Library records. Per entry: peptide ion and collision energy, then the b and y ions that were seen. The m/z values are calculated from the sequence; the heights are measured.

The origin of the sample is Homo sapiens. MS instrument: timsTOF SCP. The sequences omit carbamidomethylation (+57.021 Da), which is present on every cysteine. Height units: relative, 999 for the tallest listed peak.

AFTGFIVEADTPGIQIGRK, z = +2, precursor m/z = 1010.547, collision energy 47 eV
[
{360.235, 510} = y3
{524.250, 489} = b5
{637.334, 719} = b6
{736.403, 440} = b7
{771.484, 419} = y7
{868.536, 412} = y8
{936.483, 398} = b9
{969.584, 461} = y9
{1051.510, 356} = b10
{1084.611, 454} = y10
{1284.691, 70} = y12
{1383.759, 999} = y13
]

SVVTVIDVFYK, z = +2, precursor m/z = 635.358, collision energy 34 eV
[
{286.176, 185} = b3
{310.176, 463} = y2
{387.224, 668} = b4
{457.245, 767} = y3
{556.313, 999} = y4
{671.340, 840} = y5
{784.424, 596} = y6
{883.492, 642} = y7
{984.540, 450} = y8
{1083.609, 549} = y9
]

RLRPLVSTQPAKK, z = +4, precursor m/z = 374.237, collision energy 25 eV
[
{346.245, 790} = y3
{368.253, 645} = b6^2+
{380.222, 651} = y7^2+
{411.769, 658} = b7^2+
{443.298, 398} = y4
{526.322, 999} = b9^2+
{672.404, 329} = y6
{923.578, 600} = b8
]

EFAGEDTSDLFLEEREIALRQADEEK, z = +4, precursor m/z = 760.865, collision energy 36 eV
[
{277.118, 788} = b2
{348.155, 651} = b3
{405.177, 541} = b4
{405.198, 752} = y3
{520.225, 669} = y4
{534.219, 706} = b5
{870.392, 752} = b15^2+
{875.422, 999} = y7
{1059.543, 641} = y9
{1146.079, 486} = y19^2+
]

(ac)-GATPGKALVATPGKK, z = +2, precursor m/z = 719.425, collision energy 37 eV
[
{332.229, 342} = y3
{429.282, 999} = y4
{530.330, 579} = y5
{554.293, 290} = b6
{601.367, 828} = y6
{625.330, 368} = b7
{700.435, 787} = y7
{738.414, 290} = b8
{813.519, 290} = y8
{837.483, 254} = b9
{884.556, 528} = y9
{908.520, 228} = b10
{1009.568, 295} = b11
]

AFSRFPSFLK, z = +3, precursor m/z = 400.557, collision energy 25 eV
[
{407.265, 732} = y3
{462.246, 412} = b4
{470.737, 999} = b8^2+
{491.279, 816} = y8^2+
{494.297, 534} = y4
{564.814, 831} = y9^2+
{591.350, 770} = y5
{609.314, 458} = b5
{706.367, 717} = b6
{793.399, 496} = b7
{894.520, 259} = y7
]

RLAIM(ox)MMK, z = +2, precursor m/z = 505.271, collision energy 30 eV
[
{278.153, 842} = y2
{341.230, 999} = b3
{409.194, 862} = y3
{454.314, 284} = b4
{601.349, 920} = b5
{732.390, 803} = b6
{740.350, 431} = y6
{853.434, 617} = y7
{863.430, 872} = b7
]

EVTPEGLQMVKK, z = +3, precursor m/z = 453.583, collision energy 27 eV
[
{505.317, 500} = y4
{515.292, 999} = y9^2+
{565.816, 819} = y10^2+
{613.283, 876} = b6
{633.375, 647} = y5
{803.481, 672} = y7
{932.523, 893} = y8
]

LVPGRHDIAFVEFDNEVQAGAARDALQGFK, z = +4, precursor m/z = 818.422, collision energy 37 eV
[
{444.756, 823} = b8^2+
{479.261, 705} = y4
{480.275, 977} = b9^2+
{553.809, 793} = b10^2+
{603.343, 646} = b11^2+
{663.382, 595} = y6
{667.864, 999} = b12^2+
{716.389, 448} = y14^2+
{775.421, 602} = b7
{855.934, 330} = b15^2+
{888.505, 558} = b8
{895.445, 478} = y17^2+
{934.510, 272} = y8
{968.979, 279} = y18^2+
{1033.500, 698} = y19^2+
{1034.018, 661} = b18^2+
{1083.035, 668} = y20^2+
{1106.611, 529} = b10
]